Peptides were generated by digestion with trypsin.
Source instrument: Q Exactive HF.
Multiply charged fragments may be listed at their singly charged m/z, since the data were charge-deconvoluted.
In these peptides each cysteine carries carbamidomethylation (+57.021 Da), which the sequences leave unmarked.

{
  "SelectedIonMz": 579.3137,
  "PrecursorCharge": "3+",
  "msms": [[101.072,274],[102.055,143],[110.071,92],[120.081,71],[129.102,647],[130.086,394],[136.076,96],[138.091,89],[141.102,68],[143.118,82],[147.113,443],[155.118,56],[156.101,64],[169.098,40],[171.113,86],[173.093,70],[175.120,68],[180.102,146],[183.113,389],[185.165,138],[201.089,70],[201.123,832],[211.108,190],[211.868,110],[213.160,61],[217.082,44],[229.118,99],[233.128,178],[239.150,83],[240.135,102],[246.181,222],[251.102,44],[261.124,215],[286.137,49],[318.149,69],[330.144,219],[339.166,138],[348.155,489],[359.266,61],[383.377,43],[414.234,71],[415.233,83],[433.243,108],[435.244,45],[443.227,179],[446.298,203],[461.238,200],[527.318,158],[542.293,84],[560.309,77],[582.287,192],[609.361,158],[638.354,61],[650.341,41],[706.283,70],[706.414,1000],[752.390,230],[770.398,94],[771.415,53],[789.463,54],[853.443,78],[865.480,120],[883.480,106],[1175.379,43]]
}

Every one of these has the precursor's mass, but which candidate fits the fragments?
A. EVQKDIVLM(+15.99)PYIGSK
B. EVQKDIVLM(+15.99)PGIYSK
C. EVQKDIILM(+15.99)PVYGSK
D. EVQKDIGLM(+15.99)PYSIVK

D
Match counts for b and y ions: 2 for A, 2 for B, 3 for C and 10 for D.

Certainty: very high
Peak annotations:
101.072  Q immonium
102.055  a1
129.102  y1-H2O
130.086  y1-NH3
136.076  Y immonium
143.118  IG-CO internal
147.113  y1
171.113  IG internal
185.165  IV-CO internal
201.123  a2
211.108  b2-H2O
213.160  IV internal
229.118  b2
246.181  y2
251.102  YS internal
261.124  LM(+15.99) internal
318.149  GLM(+15.99) internal
330.144  PYS-H2O internal
339.166  b3-H2O
348.155  PYS internal
359.266  y3
414.234  KDIG internal
433.243  b8-H2O 2+
446.298  y4
461.238  PYSI internal
560.309  y10-NH3 2+
582.287  b5-H2O
609.361  y5
706.414  y6
752.390  b7-H2O
770.398  b7
853.443  y7
865.480  b8-H2O
883.480  b8